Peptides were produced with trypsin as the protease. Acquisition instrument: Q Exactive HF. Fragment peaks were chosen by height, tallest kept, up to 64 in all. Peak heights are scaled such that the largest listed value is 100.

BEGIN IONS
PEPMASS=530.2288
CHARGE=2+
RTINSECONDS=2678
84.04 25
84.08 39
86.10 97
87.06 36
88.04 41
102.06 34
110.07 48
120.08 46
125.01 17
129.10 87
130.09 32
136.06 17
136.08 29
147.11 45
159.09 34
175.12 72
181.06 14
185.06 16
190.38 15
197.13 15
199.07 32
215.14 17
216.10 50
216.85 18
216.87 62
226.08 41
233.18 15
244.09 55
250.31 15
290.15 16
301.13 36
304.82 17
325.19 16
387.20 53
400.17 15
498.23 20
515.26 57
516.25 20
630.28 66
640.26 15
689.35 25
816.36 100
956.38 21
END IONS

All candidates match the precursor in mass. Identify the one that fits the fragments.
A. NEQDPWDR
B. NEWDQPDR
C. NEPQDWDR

Chosen: B (NEWDQPDR).

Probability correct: 99%
Peak assignments:
y1 175.12
y2 290.15
y3 387.20
y4 515.26
y5 630.28
y6 816.36
b2 244.09
y4-NH3 498.23
y6-NH3^2+ 400.17
b2-H2O 226.08
a1 87.06
a2 216.10
immonium E-H2O 84.04
immonium D 88.04
immonium E 102.06
immonium W 159.09